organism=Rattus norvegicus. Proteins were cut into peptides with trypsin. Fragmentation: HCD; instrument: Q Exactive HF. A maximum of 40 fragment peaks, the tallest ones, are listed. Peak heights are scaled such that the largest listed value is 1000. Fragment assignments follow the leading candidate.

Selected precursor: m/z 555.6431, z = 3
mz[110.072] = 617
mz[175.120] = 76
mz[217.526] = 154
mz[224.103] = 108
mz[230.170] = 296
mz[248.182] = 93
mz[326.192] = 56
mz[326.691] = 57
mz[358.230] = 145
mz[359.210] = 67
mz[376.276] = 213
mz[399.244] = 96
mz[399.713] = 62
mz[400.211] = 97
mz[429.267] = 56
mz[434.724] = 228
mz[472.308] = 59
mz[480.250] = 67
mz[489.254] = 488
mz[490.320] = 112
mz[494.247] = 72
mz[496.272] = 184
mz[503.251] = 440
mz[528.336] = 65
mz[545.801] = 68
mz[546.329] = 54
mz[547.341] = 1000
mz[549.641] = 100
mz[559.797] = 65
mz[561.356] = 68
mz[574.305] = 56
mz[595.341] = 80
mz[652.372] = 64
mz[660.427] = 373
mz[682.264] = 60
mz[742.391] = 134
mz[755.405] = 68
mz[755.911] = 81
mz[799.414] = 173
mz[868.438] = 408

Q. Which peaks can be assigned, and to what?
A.
- y1, 376.276
- y2, 490.320
- y3, 547.341
- y4, 660.427
- y5++, 399.244
- b1, 359.210
- b2, 496.272
- b3, 595.341
- b4, 652.372
- b6, 868.438
- b6++, 434.724
- b7++, 503.251
- b8++, 559.797
- y2-H2O, 472.308
- b7-H2O++, 494.247
- prec-H2O+++, 549.641
- imm. H, 110.072
- tag ion, 230.170

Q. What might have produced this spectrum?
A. [TMT6plex]-EHVGTDHLGNK[TMT6plex]
P(correct): 0.99

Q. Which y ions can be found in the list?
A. y1, y2, y3, y4 and y5.

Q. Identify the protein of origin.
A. RGD1560158 (Predicted), isoform CRA_b (Ndufaf2, A6I5J8), residues 21 to 31.

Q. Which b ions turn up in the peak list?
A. b1, b2, b3, b4, b6, b7 and b8.

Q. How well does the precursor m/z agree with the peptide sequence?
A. Calculated m/z 555.6422 implies an error of +1.6 ppm.